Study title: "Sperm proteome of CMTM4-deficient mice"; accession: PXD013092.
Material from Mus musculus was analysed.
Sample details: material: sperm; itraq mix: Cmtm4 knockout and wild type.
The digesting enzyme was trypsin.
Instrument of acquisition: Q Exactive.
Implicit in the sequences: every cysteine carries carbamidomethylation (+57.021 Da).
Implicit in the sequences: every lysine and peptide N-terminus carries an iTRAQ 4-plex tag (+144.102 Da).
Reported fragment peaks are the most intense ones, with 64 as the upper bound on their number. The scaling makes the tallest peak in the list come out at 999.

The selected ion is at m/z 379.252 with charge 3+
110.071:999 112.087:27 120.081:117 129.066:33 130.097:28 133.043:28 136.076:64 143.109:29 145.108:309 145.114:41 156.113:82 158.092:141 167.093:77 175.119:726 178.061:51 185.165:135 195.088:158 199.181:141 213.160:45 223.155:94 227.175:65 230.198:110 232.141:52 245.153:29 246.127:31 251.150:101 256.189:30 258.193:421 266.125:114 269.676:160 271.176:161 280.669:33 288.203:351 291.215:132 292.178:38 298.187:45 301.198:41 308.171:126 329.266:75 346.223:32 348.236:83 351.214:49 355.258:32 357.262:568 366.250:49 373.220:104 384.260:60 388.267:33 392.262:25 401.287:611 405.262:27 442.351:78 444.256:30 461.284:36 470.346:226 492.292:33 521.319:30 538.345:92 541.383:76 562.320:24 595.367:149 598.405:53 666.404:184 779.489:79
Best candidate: LVIAGHLLR, 99%
Calculated monoisotopic mass: 1134.7359 Da; Bonds covered: 8 of 8; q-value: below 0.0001; Protein: Short-chain specific acyl-CoA dehydrogenase, mitochondrial (Acads, Q07417); Precursor neutral mass: 1134.734 Da; Stretches of unproven order: none
Assignments: 110.07 [imm. H], 112.09 [imm. R-NH3], 129.07 [internal-AG], 145.11 [whole tag], 158.09 [y1-NH3], 167.09 [internal-GH-CO], 175.12 [y1], 185.17 [internal-VI-CO], 195.09 [internal-GH], 199.18 [internal-LL-CO], 213.16 [internal-VI], 223.16 [internal-HL-CO], 227.18 [internal-LL], 230.20 [a1], 251.15 [internal-HL], 258.19 [b1], 266.13 [internal-AGH], 269.68 [y4++], 271.18 [y2-NH3], 288.20 [y2], 298.19 [y5++], 308.17 [internal-GHL], 329.27 [a2], 357.26 [b2], 384.26 [y3-NH3], 401.29 [y3], 442.35 [a3], 470.35 [b3], 521.32 [y4-NH3], 538.35 [y4], 541.38 [b4], 595.37 [y5], 598.41 [b5], 666.40 [y6], 779.49 [y7]